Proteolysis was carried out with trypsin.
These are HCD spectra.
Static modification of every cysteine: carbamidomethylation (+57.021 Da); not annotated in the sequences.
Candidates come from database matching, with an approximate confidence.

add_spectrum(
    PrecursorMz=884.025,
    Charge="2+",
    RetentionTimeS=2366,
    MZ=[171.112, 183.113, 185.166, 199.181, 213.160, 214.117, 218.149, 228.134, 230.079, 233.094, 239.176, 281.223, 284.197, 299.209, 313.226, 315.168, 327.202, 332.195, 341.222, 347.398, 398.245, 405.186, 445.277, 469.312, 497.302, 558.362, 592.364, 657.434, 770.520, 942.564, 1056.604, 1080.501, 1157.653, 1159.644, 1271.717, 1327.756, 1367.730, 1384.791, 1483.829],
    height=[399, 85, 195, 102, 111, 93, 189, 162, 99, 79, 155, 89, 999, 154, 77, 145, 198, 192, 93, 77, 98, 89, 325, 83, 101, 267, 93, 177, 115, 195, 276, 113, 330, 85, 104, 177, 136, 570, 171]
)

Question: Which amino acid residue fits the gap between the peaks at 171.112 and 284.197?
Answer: Taking the difference yields 113.085, in agreement with leucine or isoleucine (L/I), residue mass 113.084.

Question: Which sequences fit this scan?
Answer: GIIVGGLTNGDIVLLNAK (prob. 0.99)

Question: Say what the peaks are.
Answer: 218.149 y2+, 332.195 y3+, 445.277 y4+, 558.362 y5+, 657.434 y6+, 770.520 y7+, 942.564 y9+, 1056.604 y10+, 1157.653 y11+, 1327.756 y13+, 1384.791 y14+, 1483.829 y15+, 171.112 b2+, 284.197 b3+, 497.302 b6+, 315.168 y3-NH3+, 1367.730 y14-NH3+, 469.312 a6+, 185.166 int(IV-CO), 213.160 int(IV), 214.117 int(VGG), 228.134 int(LN), 327.202 int(IVGG)

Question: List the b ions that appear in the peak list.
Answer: b2, b3 and b6.

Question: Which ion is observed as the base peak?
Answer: The m/z 284.197 peak is b3+, meaning the first 3 residues (GII), charge 1+.

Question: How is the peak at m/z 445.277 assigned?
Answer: m/z 445.277 is assigned as y4+, that is, the last 4 residues (LNAK), charge 1+.